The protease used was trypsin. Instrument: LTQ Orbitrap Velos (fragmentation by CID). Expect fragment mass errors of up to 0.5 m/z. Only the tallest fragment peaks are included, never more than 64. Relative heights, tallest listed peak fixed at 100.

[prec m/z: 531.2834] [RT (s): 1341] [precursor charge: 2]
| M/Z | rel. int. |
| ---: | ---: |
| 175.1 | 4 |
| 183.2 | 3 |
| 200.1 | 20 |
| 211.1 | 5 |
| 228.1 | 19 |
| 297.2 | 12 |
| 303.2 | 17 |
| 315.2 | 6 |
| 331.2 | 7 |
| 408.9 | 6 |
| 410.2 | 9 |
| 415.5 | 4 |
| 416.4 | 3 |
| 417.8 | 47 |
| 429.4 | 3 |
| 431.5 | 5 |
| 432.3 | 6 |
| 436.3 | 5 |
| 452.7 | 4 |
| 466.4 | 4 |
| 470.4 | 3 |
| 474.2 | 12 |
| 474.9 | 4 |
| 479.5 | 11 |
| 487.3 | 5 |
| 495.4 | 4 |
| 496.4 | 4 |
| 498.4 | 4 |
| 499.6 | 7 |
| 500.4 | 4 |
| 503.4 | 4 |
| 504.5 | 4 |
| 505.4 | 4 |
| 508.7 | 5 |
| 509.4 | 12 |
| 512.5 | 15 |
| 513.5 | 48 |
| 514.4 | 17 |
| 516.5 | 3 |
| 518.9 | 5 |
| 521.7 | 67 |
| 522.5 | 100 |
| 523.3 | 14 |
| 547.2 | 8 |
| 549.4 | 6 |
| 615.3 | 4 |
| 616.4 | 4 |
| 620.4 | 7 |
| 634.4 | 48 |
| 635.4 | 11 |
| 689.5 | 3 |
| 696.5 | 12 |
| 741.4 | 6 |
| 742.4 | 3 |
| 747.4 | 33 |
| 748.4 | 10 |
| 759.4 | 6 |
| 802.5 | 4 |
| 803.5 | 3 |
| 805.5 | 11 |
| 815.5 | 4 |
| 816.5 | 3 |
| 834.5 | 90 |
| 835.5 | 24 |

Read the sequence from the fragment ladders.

At charge 2+, a precursor m/z of 531.2834 gives a neutral mass of 1060.552 Da.

y ions read from the C-terminal end; the starting point is water plus a proton (19.018):
y1 175.1: +156.1 = R
y2 303.2: +128.1 = K/Q
y3 432.3: +129.1 = E
y4 547.2: +114.9 = D
y5 634.4: +87.2 = S
y6 747.4: +113.0 = L/I
y7 834.5: +87.1 = S
Difference between MH+ and the last y ion: 227.1 = a gap that may be A + R, or K/Q + V, or L/I + N (this step gives no order)

The b series is read from the N-terminus and starts from a proton (1.007):
b2 228.1: +227.1 = a gap that may be A + R, or K/Q + V, or L/I + N (this step gives no order)
b3 315.2: +87.1 = S
b 759.4: +444.2 = an open gap
What is left from the last b ion to MH+ less water: 284.1 = a gap that may be F + H, or H + M(+15.99), or K/Q + R (this step gives no order)

From these steps alone: [227.1]SLSDE(K/Q)R. L is written for L/I.

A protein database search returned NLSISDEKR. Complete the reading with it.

NL accounts for the 227.1 gap (calc. 227.127).
Peptide mass: 1060.551 Da (calculated).

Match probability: 0.99
Fragment annotation: 175.1 [y1], 303.2 [y2], 432.3 [y3], 547.2 [y4], 634.4 [y5], 747.4 [y6], 834.5 [y7], 417.8 [y7(2+)], 474.2 [y8(2+)], 228.1 [b2], 315.2 [b3], 759.4 [b7], 616.4 [y5-H2O], 211.1 [b2-NH3], 297.2 [b3-H2O], 410.2 [b4-H2O], 741.4 [b7-H2O], 200.1 [a2], 487.3 [a5], 522.5 [precursor-H2O(2+)], 635.4 [y5+i], 748.4 [y6+i], 835.5 [y7+i]